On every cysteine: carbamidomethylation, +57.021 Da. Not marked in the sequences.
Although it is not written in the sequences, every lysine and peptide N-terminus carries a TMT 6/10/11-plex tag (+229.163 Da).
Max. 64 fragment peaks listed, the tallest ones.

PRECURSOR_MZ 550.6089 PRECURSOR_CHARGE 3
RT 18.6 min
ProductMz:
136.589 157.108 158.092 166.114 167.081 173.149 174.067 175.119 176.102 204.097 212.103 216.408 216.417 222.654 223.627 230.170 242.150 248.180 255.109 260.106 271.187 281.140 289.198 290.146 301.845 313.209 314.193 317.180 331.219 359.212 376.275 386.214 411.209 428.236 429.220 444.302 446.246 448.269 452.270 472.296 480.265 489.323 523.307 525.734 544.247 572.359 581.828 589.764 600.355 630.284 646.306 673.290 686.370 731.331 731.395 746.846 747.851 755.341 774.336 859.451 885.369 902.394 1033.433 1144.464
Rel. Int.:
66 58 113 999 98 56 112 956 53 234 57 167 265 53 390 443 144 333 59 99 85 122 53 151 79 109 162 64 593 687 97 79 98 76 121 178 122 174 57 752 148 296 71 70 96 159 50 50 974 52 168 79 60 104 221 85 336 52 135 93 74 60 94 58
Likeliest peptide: EIQMQTEDDRR [99%]
PTMs: only the fixed ones
Calculated monoisotopic mass: 1648.8042 Da
Precursor mass error: +0.4 ppm
Bonds covered: 9 of 10
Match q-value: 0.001
Source protein: Paramyosin (A0A286QYA2)
Residues: 772-782
Neutral mass: 1648.805 Da
Order taken from the database: T6-E7
Peak identities: y1-H2O (157.108), y1-NH3 (158.092), y2^2 (166.114), y1 (175.119), y3^2 (223.627), tag ion (230.170), int IQ (242.150), int QM (260.106), y4^2 (281.140), y2-H2O (313.209), y2-NH3 (314.193), y2 (331.219), b1 (359.212), y3-H2O (428.236), y3-NH3 (429.220), a2 (444.302), y3 (446.246), b2 (472.296), y8^2 (525.734), y4-NH3 (544.247), a3 (572.359), y9^2 (589.764), b3 (600.355), y10^2 (646.306), y5-NH3 (673.290), b4 (731.395), y6-NH3 (774.336), b5 (859.451), y7-NH3 (902.394), y8-NH3 (1033.433)

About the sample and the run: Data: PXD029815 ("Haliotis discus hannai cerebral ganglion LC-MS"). Sample source (organism): Haliotis discus hannai. Conditions of this sample: run type: fraction series; material: cerebral ganglion; time of day: 00:00 (group D) and 12:00 (group L) mixed in TMT set. Enzyme used for proteolysis: trypsin. Instrument and fragmentation method: LTQ FT, HCD.